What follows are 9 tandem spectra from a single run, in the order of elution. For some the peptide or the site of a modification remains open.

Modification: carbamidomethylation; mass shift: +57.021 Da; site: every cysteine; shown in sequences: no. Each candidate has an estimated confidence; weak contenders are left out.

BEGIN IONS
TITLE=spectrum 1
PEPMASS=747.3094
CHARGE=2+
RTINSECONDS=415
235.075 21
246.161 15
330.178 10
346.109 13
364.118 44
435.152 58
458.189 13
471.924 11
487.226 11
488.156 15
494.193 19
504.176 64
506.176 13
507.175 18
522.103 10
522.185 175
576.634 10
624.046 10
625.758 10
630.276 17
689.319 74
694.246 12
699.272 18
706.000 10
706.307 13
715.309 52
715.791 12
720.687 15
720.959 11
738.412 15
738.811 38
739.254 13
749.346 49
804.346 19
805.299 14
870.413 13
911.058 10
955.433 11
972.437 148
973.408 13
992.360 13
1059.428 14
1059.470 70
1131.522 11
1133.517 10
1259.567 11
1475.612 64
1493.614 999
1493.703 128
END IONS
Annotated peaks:
ion	m/z
b2	235.075
b3-H2O	346.109
b3	364.118
b4	435.152
b5-CH4SO	458.189
a5	494.193
b5-H2O	504.176
b5	522.185
y12^2	630.276
y6	689.319
precursor-CH4SO^2	715.309
y7	804.346
b8	805.299
y9	972.437
y10	1059.470
precursor	1493.614
Matches: {"M[Oxidation]SEASPADGEEQAR": "90%"}
PTMs: oxidation on M1
Protein: L-fucose transporter (Amuc_1833, B2UN40)

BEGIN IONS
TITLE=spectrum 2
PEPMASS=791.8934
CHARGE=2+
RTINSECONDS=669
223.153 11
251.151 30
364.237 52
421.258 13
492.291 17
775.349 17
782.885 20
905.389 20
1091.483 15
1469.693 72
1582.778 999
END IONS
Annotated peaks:
ion	m/z
a2	223.153
b2	251.151
b3	364.237
b4	421.258
b5	492.291
precursor-H2O^2	782.885
y7	905.389
y9	1091.483
y13	1469.693
precursor	1582.778
Matches: {"LHIGASVEQQTEDR": "90%"}
PTMs: none
Protein: Tubulin/FtsZ GTPase (Amuc_0152, B2ULV2)

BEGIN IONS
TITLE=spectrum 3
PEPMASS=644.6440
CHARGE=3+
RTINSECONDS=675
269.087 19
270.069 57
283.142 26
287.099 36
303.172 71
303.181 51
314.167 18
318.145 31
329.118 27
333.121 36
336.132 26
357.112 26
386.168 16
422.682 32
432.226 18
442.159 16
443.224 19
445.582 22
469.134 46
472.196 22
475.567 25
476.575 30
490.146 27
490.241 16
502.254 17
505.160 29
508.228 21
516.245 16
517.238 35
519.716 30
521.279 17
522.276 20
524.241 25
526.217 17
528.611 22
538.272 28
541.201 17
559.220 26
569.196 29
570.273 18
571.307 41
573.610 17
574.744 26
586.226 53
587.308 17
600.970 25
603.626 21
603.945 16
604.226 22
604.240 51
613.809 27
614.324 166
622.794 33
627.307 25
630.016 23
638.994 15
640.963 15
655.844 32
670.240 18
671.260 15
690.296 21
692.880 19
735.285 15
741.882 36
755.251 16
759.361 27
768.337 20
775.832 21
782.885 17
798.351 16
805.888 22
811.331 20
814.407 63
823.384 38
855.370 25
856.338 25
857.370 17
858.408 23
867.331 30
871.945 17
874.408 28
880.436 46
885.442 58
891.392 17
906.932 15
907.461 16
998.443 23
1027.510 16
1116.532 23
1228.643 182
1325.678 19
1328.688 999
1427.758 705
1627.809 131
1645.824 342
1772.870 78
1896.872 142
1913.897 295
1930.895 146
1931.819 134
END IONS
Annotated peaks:
ion	m/z
b3-H2O	269.087
b3-NH3	270.069
b3	287.099
y2	303.181
y8^2	443.224
y9^2	521.279
b9^2	524.241
y14-H2O^2	814.407
y15^2	880.436
y8	885.442
y14-H2O	1627.809
y14	1645.824
Matches: {"DGNWVTSMRPTTPADQR": "85%"}
PTMs: none
Protein: Lipoprotein (CXU22_03935, A0A2N8HFA2)

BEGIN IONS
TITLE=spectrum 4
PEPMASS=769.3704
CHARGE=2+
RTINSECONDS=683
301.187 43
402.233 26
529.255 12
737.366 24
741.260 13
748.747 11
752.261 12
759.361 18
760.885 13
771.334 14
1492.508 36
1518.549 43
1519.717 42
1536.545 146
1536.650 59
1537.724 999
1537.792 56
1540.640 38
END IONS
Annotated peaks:
ion	m/z
y3	301.187
y4	402.233
precursor-CH4SO^2	737.366
precursor	1537.724
Matches: {"[Gln->pyro-Glu]-QPAEM[Oxidation]SGHSLVTPGK": "60%"}

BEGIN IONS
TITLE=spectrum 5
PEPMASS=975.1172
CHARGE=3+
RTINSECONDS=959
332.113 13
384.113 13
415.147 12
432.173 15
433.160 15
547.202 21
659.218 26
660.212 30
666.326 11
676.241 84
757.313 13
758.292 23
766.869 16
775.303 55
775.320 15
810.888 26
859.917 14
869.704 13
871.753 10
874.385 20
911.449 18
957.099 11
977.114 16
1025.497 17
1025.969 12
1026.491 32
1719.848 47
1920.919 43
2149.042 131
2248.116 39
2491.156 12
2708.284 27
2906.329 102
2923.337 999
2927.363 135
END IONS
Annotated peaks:
ion	m/z
b3	332.113
b4-H2O	415.147
b4	433.160
b5	547.202
b6-NH3	659.218
b6	676.241
b7-H2O	757.313
b7-NH3	758.292
y14^2	766.869
b7	775.303
y16^2	859.917
b8	874.385
y19^2	1025.497
y18	1920.919
y20	2149.042
y21	2248.116
y23	2491.156
precursor	2923.337
Matches: {"SEDTNEVVETTVSTTAQHEYGAAQIDK": "90%"}
PTMs: none
Protein: DNA gyrase subunit B (gyrB, B2URM5)

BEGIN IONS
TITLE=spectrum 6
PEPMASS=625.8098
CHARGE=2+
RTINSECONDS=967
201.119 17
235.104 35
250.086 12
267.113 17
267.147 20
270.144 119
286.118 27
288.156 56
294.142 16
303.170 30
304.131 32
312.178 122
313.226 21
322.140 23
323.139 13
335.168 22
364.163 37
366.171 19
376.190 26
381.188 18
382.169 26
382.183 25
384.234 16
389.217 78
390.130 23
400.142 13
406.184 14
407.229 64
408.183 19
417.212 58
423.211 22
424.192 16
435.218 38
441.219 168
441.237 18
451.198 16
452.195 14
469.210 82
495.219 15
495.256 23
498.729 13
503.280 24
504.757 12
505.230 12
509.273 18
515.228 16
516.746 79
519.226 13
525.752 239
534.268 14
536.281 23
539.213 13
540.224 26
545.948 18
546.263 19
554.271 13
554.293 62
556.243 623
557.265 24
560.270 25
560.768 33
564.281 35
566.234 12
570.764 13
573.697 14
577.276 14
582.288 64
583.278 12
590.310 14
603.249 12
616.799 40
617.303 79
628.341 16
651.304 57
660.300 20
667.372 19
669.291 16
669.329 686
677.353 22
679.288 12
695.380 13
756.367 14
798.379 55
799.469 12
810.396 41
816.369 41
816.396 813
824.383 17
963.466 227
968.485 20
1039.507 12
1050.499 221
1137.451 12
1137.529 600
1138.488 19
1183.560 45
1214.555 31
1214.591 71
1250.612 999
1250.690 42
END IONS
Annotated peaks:
ion	m/z
b3-H2O	270.144
b3	288.156
int. SSF-H2O	304.131
y2	312.178
int. SSF	322.140
y5^2	335.168
a4	407.229
b4-H2O	417.212
y3-H2O	423.211
y3-NH3	424.192
b4	435.218
y3	441.219
int. SSFF	469.210
int. IDEH	495.219
int. SFFI	495.256
int. FIDE	505.230
y8-H2O^2	516.746
y8^2	525.752
y4-NH3	539.213
a5	554.293
y4	556.243
y9-H2O^2	560.270
y9-H2O^2+i	560.768
b5-H2O	564.281
b5	582.288
precursor-H2O^2	616.799
precursor-NH3^2	617.303
y5	669.329
b6-H2O	677.353
b6	695.380
y6-H2O	798.379
b7	810.396
y6	816.396
y7	963.466
y8	1050.499
y9	1137.529
precursor	1250.612
Matches: {"LSSFFIDEHR": "99%"}
PTMs: none
Protein: Shikimate dehydrogenase (NADP(+)) (aroE, B2UNR8)

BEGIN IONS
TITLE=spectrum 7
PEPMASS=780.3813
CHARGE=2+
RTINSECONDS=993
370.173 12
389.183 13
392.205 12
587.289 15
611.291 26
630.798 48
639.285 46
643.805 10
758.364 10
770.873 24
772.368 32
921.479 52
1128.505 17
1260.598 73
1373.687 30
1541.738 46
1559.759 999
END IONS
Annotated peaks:
ion	m/z
y9^2	587.289
a5	611.291
y10^2	630.798
b5	639.285
y7	921.479
b9	1128.505
y10	1260.598
y11	1373.687
precursor	1559.759
Matches: {"WLSDHPQYTWVK": "90%"}
PTMs: none
Protein: Nickel-dependent hydrogenase large subunit (Amuc_2129, B2UPR0)

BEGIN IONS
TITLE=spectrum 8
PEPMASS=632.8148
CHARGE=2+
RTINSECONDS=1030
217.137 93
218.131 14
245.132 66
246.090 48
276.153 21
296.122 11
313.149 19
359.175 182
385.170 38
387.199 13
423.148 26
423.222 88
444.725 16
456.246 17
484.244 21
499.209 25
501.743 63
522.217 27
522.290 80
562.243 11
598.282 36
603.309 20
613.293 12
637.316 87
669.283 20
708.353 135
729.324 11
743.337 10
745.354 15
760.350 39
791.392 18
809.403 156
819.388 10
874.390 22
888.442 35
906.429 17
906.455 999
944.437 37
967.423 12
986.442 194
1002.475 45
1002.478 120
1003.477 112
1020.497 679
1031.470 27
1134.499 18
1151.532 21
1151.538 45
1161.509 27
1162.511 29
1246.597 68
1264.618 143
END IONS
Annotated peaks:
ion	m/z
a2	217.137
b2	245.132
int. MN	246.090
y2	276.153
int. NPT	313.149
b3	359.175
int. PTAD	385.170
y3	423.222
y8-H2O^2	444.725
y9-H2O^2	501.743
y4	522.290
y5	637.316
y6	708.353
b7	743.337
y7-H2O	791.392
y7	809.403
y8-H2O	888.442
y8	906.455
y9-H2O	1002.478
y9-NH3	1003.477
y9	1020.497
y10	1151.538
precursor	1264.618
Matches: {"LMNPTADVFEK": "99%"}
PTMs: none
Protein: O-acetylhomoserine/O-acetylserine sulfhydrylase (Amuc_2013, B2UP52)

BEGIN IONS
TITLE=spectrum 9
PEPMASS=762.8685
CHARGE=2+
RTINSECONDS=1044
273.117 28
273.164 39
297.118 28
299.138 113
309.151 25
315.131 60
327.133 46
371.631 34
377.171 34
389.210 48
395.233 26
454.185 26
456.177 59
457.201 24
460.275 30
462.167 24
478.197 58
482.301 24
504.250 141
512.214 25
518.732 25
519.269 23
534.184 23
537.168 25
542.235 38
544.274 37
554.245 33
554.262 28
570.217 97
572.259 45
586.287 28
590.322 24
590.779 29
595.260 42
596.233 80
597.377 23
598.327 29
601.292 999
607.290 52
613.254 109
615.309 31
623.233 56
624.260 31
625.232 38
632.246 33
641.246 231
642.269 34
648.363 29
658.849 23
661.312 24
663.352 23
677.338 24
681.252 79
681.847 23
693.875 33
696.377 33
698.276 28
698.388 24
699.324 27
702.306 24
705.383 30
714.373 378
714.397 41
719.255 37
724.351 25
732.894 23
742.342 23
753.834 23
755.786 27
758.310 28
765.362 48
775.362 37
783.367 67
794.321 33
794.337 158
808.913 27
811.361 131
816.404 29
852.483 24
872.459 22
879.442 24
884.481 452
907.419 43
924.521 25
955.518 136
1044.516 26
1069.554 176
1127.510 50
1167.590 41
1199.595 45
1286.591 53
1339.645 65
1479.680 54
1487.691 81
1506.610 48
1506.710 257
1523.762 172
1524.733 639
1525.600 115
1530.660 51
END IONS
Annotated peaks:
ion	m/z
y2-NH3	273.117
int. ENA-H2O	297.118
a2	299.138
int. ENA	315.131
b2	327.133
y3	389.210
b3	456.177
b4	570.217
y5	601.292
b5	641.246
b6-NH3	681.252
b6	698.276
y6	714.373
a7	783.367
b7-NH3	794.337
b7	811.361
y8	884.481
b8-NH3	907.419
y9	955.518
y10	1069.554
precursor	1524.733
Matches: {"YYENAGLIPDVDR": "99%"}
PTMs: none
Protein: Transcriptional regulator, MerR family (Amuc_1810, B2UN17)

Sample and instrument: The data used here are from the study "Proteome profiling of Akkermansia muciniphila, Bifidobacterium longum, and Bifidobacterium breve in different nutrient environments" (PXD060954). Biological source: Akkermansia muciniphila ATCC BAA-835. Protease: trypsin. Spectra from timsTOF Pro.